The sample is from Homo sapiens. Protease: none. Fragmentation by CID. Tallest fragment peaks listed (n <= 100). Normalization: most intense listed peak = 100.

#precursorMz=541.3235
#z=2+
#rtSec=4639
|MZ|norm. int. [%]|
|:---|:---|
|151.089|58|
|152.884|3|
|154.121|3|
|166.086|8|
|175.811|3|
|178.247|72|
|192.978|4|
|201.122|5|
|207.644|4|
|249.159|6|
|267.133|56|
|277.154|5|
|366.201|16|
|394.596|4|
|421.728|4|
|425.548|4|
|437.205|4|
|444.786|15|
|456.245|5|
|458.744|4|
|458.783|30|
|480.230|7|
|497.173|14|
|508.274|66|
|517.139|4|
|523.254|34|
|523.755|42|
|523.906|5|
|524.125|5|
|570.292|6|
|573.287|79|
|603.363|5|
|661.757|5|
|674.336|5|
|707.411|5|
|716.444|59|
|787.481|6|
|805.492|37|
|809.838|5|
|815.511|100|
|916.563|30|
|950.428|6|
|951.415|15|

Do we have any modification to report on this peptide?
None.

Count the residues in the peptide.
Number of residues: 9.

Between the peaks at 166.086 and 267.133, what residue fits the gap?
Spacing 101.047 -> threonine (T), residue mass 101.048.

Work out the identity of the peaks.
y1 +F at 166.086; y2 +T at 267.133; y3 +V at 366.201; y7 at 805.492; b2 +LY at 277.154; b5 +GRL at 603.363; b6 +L at 716.444; b7 +V at 815.511; b8 +T at 916.563; b8++ at 458.783; y7-H2O at 787.481; a2 at 249.159; int VT at 201.122

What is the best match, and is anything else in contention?
LYGRLLVTF [0.99]